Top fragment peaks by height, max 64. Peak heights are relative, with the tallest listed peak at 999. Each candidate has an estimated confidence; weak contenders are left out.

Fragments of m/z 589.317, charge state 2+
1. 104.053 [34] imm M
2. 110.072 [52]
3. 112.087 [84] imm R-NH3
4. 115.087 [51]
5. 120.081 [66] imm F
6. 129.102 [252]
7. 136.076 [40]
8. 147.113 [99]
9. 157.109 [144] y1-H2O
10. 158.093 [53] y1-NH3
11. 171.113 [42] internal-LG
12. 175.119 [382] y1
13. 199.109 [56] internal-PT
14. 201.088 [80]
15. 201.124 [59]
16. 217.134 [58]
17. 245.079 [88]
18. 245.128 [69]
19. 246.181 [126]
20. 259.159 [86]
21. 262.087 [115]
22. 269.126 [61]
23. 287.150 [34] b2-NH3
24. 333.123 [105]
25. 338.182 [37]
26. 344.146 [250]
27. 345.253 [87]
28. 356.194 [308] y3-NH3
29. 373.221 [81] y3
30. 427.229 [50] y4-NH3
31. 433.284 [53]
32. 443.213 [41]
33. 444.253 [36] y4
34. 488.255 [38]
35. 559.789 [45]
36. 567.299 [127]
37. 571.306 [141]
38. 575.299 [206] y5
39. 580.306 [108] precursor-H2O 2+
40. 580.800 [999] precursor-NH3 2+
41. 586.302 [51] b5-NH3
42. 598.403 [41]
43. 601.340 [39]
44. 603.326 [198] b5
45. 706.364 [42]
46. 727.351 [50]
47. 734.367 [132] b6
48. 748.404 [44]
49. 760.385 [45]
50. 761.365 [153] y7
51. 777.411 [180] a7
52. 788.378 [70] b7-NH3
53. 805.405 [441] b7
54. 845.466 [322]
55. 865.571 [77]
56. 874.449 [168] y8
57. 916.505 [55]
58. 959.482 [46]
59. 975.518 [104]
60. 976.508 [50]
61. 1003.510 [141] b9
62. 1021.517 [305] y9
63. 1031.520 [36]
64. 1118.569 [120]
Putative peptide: RFLGEMAPTR - secure, 99%
Chemical formula: C51H84N16O14S
Matched intensity: 58%
From protein: Small ribosomal subunit protein uS19 (rps19, Q6LX07)
Measured neutral mass: 1176.619 Da
Cleavage: one end was not made by the enzyme
Residues the ladder does not order: G4-E5, P8-T9

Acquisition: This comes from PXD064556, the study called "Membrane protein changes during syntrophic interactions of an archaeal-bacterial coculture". Organisms in this study: Nitratidesulfovibrio vulgaris str. Hildenborough and Methanococcus maripaludis S2. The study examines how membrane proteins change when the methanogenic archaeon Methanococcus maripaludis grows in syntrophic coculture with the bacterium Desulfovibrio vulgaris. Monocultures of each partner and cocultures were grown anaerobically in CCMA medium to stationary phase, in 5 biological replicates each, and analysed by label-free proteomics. Sample conditions: treatment: monoculture; material: whole cells; medium: CCMA medium, anaerobic, 37 °C; time: stationary phase. Cleaved with trypsin. The fragmentation method was HCD, and the measurements were made on Orbitrap Exploris 480.